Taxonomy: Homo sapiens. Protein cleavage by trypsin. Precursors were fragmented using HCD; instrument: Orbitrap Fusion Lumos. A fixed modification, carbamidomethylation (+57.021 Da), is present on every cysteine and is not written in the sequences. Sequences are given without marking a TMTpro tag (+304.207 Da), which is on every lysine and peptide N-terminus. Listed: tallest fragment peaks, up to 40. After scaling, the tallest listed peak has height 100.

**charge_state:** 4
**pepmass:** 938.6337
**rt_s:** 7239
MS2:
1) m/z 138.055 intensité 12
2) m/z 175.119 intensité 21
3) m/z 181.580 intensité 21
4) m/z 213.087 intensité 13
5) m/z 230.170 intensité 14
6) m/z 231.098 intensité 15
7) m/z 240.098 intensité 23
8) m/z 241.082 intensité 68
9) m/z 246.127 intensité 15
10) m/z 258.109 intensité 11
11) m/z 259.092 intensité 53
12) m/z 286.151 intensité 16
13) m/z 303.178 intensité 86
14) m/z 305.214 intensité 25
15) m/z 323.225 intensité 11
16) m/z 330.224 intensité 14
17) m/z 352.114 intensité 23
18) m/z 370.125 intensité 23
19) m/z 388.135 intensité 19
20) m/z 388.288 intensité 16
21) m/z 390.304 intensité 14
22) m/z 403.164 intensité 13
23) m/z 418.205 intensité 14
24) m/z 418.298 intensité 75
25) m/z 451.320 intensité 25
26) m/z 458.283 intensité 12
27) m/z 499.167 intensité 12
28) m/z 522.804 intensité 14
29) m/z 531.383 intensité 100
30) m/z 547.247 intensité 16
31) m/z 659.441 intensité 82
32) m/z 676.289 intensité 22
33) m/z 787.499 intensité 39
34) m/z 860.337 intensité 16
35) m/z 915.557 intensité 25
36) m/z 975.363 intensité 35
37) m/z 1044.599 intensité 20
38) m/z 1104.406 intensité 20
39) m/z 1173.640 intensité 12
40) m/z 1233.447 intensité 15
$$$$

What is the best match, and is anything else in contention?
- LLQQQEEEEACLEEEEEEEDS[+79.9663]DEEDQR, firm, 99%

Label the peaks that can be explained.
b2 (531.383), y2 (303.178), b3 (659.441), b1 (418.298), EE-H2O internal (241.082), EE internal (259.092), b4 (787.499), y8-H3PO4 (975.363), intact tag (305.214), b5 (915.557), EEE-H2O internal (370.125), QE-H2O internal (240.098), y5 (676.289), y1 (175.119), y9-H3PO4 (1104.406), b6 (1044.599), EEE internal (388.135), y2-NH3 (286.151), y7-H3PO4 (860.337), y4 (547.247), EE-CO internal (231.098), y10-H3PO4 (1233.447), y3 (418.205), a1 (390.304), CLE internal (403.164), b7 (1173.640), QE internal (258.109)

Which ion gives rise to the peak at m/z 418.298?
m/z 418.298 is labelled b1, which refers to the first residue (L), charge 1+.